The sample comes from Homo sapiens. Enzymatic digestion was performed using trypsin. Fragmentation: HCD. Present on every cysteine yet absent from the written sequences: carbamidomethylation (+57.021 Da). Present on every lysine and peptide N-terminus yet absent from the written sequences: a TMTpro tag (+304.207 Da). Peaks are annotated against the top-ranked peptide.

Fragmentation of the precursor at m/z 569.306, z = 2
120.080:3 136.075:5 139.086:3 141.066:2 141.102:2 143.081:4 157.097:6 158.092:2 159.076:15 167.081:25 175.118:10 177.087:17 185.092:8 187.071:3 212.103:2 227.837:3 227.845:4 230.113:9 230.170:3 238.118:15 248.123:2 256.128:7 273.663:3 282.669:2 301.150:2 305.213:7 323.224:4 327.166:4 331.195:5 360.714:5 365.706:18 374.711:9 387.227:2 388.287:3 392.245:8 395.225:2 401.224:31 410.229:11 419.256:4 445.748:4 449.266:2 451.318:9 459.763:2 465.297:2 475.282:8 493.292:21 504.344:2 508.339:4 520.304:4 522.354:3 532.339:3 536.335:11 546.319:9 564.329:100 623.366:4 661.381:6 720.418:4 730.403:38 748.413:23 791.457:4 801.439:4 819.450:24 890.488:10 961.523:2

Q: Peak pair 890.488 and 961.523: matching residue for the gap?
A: Delta = 71.035; match: alanine (A) (residue mass 71.037).

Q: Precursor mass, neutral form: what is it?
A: First m/z − 1.00728, then × 2: 1136.597 Da.

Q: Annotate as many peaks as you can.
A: b3 at 564.329; b5-H2O at 730.403; internal PS-H2O at 167.081; b6 at 819.450; b5 at 748.413; b2 at 493.292; y2 at 177.087; y2-H2O at 159.076; internal APS-H2O at 238.118; a3 at 536.335; b7 at 890.488; b3-H2O at 546.319; y3-H2O at 230.113; internal PS at 185.092; b1 at 392.245; b2-H2O at 475.282; cleaved tag at 305.213; internal APS at 256.128; internal PS-CO at 157.097; b4 at 661.381; internal APSA at 327.166; a5 at 720.418; a6 at 791.457; internal AA at 143.081; b6-H2O at 801.439; y4-H2O at 301.150; b8 at 961.523; a2 at 465.297; y3 at 248.123

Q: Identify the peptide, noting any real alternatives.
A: STAPSAAASA
Assignment confidence: very high, 99%

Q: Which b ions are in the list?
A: b1, b2, b3, b4, b5, b6, b7 and b8.

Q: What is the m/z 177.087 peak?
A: m/z 177.087 is assigned as y2, that is, the last 2 residues (SA), charge 1+.